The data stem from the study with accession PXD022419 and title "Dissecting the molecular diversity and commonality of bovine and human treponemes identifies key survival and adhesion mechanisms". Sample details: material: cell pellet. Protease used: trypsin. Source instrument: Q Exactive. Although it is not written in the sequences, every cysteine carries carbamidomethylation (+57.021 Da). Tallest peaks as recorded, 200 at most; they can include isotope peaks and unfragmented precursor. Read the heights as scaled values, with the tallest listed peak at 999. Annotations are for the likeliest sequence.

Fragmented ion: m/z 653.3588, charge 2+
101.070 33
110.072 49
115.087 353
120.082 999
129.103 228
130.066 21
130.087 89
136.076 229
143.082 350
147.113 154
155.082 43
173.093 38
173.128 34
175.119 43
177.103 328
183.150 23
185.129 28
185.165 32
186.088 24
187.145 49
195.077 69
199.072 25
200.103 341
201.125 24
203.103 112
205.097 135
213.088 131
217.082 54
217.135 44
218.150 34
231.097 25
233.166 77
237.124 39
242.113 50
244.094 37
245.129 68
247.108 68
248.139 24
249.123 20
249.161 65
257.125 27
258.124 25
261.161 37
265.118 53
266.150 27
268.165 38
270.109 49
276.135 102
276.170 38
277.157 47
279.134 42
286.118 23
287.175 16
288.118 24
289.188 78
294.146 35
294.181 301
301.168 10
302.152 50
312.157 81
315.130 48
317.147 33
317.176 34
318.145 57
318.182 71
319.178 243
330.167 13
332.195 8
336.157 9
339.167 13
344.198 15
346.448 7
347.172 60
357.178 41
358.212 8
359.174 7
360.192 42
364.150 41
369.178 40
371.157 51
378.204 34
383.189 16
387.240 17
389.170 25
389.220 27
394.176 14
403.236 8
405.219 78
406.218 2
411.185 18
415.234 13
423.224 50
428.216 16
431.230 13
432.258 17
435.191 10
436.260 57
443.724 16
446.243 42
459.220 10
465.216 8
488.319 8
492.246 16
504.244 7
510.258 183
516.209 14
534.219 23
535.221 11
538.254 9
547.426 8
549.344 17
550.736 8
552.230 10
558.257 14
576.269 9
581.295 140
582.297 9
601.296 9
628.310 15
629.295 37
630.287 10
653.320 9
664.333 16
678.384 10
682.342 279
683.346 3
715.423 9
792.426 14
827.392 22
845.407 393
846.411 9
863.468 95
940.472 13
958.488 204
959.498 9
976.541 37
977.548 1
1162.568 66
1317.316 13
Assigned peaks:
imm F	120.082
y1-H2O	129.103
y1-NH3	130.087
y1	147.113
y2-NH3	201.125
a2	203.103
b2-H2O	213.088
y2	218.150
b2	231.097
y3	289.188
b3-H2O	312.157
internal ANE	315.130
b3	330.167
internal NEL-H2O	339.167
internal NEL	357.178
internal LFAA	403.236
y8-H2O^2	423.224
internal IANE	428.216
y4	436.260
internal NELF	504.244
y5	549.344
y6	678.384
y7	792.426
y8	863.468
y9	976.541
y9 13C	977.548
Proposed peptide: ETVIANELFAAK (near certain)
Molecular formula: C59H96N14O19
Calculated monoisotopic mass: 1304.6976 Da
Explained intensity: 27%
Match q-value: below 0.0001
From protein: 4-hydroxy-3-methylbut-2-en-1-yl diphosphate synthase (flavodoxin) (ispG, A0AA87TEH9)
Apparently also in the isolation window: AAGFLYTASEFK (2+), giving b2 143.082, b3 200.103, y2 294.181, b4 347.172, y4 510.258, y5 581.295, y6 682.342, y7 845.407, y8 958.488